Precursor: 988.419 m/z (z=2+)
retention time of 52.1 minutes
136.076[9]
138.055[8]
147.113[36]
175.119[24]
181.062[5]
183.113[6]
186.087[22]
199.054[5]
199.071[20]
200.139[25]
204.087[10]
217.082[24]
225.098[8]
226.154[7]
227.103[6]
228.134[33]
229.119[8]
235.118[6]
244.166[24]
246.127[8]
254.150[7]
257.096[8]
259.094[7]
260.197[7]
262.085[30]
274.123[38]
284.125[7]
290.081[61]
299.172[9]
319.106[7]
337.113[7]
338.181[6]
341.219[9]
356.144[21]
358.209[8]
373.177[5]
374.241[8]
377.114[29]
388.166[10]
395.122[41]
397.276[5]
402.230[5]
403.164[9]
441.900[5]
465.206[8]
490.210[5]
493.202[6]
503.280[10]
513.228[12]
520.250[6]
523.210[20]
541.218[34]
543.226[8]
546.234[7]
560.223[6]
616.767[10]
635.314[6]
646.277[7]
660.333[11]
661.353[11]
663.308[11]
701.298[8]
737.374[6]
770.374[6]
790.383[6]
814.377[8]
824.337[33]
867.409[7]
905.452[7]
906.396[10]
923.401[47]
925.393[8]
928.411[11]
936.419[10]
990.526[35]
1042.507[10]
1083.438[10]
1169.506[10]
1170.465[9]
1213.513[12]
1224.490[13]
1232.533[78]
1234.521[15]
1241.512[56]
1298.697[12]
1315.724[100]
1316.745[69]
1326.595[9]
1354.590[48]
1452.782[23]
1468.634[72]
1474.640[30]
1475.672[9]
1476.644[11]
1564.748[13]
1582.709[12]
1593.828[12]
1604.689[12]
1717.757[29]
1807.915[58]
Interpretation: GQMSHPGEVC[Carbamidomethyl]SALNLC[Carbamidomethyl]ES
Confidence: 99%
Formula: C78H126N24O30S3 | Matched intensity: 31% | Cleavages seen: 10 of 17 | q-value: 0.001
Labelled peaks:
- b2, 186.087
- y2-H2O, 217.082
- int(PGE), 284.125
- int(ALN), 299.172
- int(C[Carbamidomethyl]SA), 319.106
- int(LNL), 341.219
- y3-H2O, 377.114
- int(NLC[Carbamidomethyl]), 388.166
- y3, 395.122
- int(LC[Carbamidomethyl]E), 403.164
- a5, 513.228
- b5-H2O, 523.210
- b5, 541.218
- int(PGEVC[Carbamidomethyl]), 543.226
- b8, 824.337
- b9, 923.401
- b10, 1083.438
- b11, 1170.465
- a12, 1213.513
- b12-NH3, 1224.490
- b12, 1241.512
- a13, 1326.595
- b13, 1354.590
- b14, 1468.634

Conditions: Organism(s): Ovis aries. The sample: material: primary lymphatic muscle cells (cultured); medium: DMEM high glucose with 10% fetal bovine serum; pooling: cells pooled from three sheep by leg of origin. The protease used was trypsin. Spectrometer: Q Exactive.